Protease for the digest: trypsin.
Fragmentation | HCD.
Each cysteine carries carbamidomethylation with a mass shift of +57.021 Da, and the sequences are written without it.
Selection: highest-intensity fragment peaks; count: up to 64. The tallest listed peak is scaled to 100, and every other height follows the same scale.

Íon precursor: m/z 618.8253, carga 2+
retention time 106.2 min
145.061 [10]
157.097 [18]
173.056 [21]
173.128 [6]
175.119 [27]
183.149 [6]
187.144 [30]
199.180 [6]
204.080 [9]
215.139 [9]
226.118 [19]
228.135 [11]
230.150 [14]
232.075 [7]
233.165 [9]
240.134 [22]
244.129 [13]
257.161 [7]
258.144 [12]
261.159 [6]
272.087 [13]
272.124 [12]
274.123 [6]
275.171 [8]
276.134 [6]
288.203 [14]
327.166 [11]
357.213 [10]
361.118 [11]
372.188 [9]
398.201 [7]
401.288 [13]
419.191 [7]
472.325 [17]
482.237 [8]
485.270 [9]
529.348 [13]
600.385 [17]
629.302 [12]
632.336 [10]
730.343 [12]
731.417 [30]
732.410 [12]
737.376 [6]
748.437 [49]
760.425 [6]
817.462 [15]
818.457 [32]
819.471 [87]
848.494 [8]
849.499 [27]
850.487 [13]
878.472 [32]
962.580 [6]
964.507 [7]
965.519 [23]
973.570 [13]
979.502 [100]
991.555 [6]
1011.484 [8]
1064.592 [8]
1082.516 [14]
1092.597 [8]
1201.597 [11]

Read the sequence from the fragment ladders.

With a charge of 2+, the precursor at m/z 618.8253 amounts to 1235.636 Da as a neutral molecule.

y series (read from the C-terminus; start 19.018, water plus a proton):
y1 175.119: +156.101 = R
y2 288.203: +113.084 = L/I
y3 401.288: +113.085 = L/I
y4 472.325: +71.037 = A
y6 748.437: +276.112 = perhaps E + F (order unknown)
y7 819.471: +71.034 = A
y8 979.502: +160.031 = C(+57.02)
y9 1092.597: +113.095 = L/I
Subtract the last y ion from the whole peptide (MH+): 144.05 = perhaps G + S (order unknown)

b series | from N-terminus | start H+ (1.007):
b 145.061: +144.054 = perhaps G + S (order unknown)
b 258.144: +113.083 = L/I

Together the steps give (144.054 Da)LCA(276.112 Da)ALLR, with each open stretch written as its mass. L stands for leucine or isoleucine, which have the same mass.

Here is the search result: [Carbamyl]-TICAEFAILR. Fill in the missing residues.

The gap of 144.054 is [Carbamyl]-T, calculated 144.053.
The gap of 276.112 is EF, calculated 276.111.
Peptide mass: 1235.633 Da (calculated).

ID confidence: 99%
Annotation:
b1 145.061
y1 175.119
a2 230.150
b2-H2O 240.134
b2 258.144
y2 288.203
CAE internal 361.118
y3 401.288
AEFA internal 419.191
y4 472.325
y6 748.437
y7 819.471
y8 979.502
y9 1092.597